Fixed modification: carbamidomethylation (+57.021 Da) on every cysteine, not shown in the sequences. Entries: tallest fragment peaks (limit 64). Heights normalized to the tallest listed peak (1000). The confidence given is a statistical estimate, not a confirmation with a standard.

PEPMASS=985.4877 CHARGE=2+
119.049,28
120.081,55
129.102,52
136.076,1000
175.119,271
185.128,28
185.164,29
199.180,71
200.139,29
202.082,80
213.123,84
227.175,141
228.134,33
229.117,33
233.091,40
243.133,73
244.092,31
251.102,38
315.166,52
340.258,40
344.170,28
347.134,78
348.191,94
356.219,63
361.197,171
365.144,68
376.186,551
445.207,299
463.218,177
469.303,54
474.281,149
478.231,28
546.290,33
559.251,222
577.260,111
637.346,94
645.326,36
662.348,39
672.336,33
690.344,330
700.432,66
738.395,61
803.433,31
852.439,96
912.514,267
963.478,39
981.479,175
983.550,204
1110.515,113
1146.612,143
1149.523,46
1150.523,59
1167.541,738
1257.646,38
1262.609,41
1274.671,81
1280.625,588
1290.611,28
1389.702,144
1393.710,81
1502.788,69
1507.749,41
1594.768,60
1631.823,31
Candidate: [Formyl]-ALYSNILGEENTYLWR (strong)
Mods: formylation on the N-terminus
Precursor error: +1.4 ppm
Matched intensity: 79%
Backbone bonds with an ion: 14 of 15
Protein match: Solute carrier family 25 member 3 (Slc25a3, Q8VEM8)
Organism: Mus musculus
Precursor neutral mass: 1968.961 Da
Residues whose order the peaks leave open: A1-L2
Fragment matches: 136.076 immonium Y | 1167.541 y9 | 1280.625 y10 | 376.186 b3 | 690.344 b6 | 445.207 b4-H2O | 175.119 y1 | 559.251 b5-H2O | 463.218 b4 | 981.479 y7 | 361.197 y2 | 474.281 y3 | 227.175 internal IL | 1110.515 y8 | 577.260 b5 | 852.439 y6 | 637.346 y4 | 348.191 a3 | 213.123 b2 | 1393.710 y11 | 202.082 internal SN | 347.134 internal YSN-H2O | 199.180 internal IL-CO | 365.144 internal YSN | 738.395 y5 | 1150.523 y9-NH3 | 315.166 internal SNI | 1149.523 y9-H2O | 1262.609 y10-H2O | 1507.749 y12 | 233.091 internal YS-H2O | 662.348 a6 | 251.102 internal YS | 228.134 internal NI | 672.336 b6-H2O | 244.092 internal EN | 803.433 b7 | 200.139 internal NI-CO | 478.231 internal LYSN | 344.170 y2-NH3 | 185.128 a2

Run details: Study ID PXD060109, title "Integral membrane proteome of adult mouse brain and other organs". Species: Mus musculus. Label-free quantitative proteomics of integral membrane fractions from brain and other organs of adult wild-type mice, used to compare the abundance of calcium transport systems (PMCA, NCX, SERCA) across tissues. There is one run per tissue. Recorded for this sample: genotype: wild type; material: skeletal muscle; extract: integral membrane fraction (carbonate-extracted); time: adult. For digestion, trypsin was used.